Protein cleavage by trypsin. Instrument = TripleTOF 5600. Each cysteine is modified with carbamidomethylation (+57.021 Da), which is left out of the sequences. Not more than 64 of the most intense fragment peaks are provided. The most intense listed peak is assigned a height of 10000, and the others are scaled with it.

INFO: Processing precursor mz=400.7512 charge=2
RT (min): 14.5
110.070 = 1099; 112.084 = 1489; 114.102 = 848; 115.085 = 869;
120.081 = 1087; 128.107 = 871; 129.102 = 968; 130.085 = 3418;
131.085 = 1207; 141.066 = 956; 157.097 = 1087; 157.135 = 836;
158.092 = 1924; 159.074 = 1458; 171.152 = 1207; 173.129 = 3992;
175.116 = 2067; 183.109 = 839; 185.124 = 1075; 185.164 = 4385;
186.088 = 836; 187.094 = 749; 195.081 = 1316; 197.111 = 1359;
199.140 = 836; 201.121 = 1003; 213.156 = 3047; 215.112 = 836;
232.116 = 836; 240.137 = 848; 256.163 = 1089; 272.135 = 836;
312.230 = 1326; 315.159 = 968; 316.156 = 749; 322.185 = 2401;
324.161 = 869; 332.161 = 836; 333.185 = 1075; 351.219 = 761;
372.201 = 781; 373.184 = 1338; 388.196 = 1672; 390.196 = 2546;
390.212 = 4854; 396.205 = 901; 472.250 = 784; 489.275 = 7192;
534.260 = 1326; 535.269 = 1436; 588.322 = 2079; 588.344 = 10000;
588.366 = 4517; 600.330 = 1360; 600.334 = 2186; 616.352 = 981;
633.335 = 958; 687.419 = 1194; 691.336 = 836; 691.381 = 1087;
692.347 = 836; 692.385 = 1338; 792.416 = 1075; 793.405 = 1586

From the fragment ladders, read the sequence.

The precursor at m/z 400.7512 with charge 2+ has a neutral mass of 799.488 Da.

Start at 19.018 (water plus a proton) and follow the y series from the C-terminus:
y1 175.116: +156.098 = R
y3 333.185: +158.069 = tentatively A + S, or G + T, order unknown
y4 390.212: +57.027 = G
y5 489.275: +99.063 = V
y6 588.344: +99.069 = V
y7 687.419: +99.075 = V
Gap from the last y ion to MH+: 113.08 = L/I

b series | from N-terminus | start H+ (1.007):
b2 213.156: +212.149 = tentatively L/I + V, order unknown
b3 312.230: +99.074 = V

Together the steps give LVVVG{158.069}R, with each open stretch written as its mass. L is written for L/I.

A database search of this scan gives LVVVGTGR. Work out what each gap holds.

TG accounts for the 158.069 gap (calc. 158.069).
Its calculated mass is 799.492 Da, and the precursor gives 799.488.

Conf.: 0.99
Assigned peaks: 175.116 [y1 +R]; 333.185 [y3 +TG]; 390.212 [y4 +G]; 489.275 [y5 +V]; 588.344 [y6 +V]; 687.419 [y7 +V]; 213.156 [b2 +LV]; 312.230 [b3 +V]; 158.092 [y1-17]; 215.112 [y2-17]; 316.156 [y3-17]; 372.201 [y4-18]; 373.184 [y4-17]; 187.094 [y4-17(2+)]; 472.250 [y5-17]; 185.164 [a2]; 256.163 [int(VVG)]